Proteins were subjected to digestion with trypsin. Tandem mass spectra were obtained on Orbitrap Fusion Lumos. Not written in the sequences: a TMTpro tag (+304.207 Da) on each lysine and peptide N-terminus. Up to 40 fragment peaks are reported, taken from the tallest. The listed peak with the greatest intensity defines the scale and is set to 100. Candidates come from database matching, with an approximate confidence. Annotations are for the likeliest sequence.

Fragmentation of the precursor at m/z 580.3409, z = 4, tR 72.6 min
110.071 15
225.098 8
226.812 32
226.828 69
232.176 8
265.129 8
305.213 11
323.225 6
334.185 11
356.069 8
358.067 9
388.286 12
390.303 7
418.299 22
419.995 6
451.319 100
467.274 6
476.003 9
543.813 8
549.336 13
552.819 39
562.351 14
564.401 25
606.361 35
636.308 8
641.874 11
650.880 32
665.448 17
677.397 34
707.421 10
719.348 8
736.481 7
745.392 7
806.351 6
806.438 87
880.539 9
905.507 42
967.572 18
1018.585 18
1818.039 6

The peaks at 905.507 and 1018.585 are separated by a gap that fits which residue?
The spacing comes out at 113.078. That corresponds to leucine or isoleucine (L/I), residue mass 113.084.

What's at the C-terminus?
K, lysine.

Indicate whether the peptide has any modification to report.
Modifications to report: none.

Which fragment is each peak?
y(1) +K	451.319
y(2) +L	564.401
y(3) +T	665.448
y(4) +A	736.481
y(6) +GS	880.539
y(7) +S	967.572
y(8)(2+) +H	552.819
y(10)(2+) +PV	650.880
y(11)(2+) +I	707.421
b(1) +L	418.299
b(2) +M	549.336
b(3) +G	606.361
b(4) +A	677.397
b(5) +E	806.438
b(6) +V	905.507
b(7) +I	1018.585
y(8)-H2O(2+)	543.813
y(10)-H2O(2+)	641.874
a(1)	390.303
internal HS	225.098
internal PVH	334.185
imm H	110.071
cleaved tag	305.213

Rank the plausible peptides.
LMGAEVIPVHSGSATLK - very high, 99%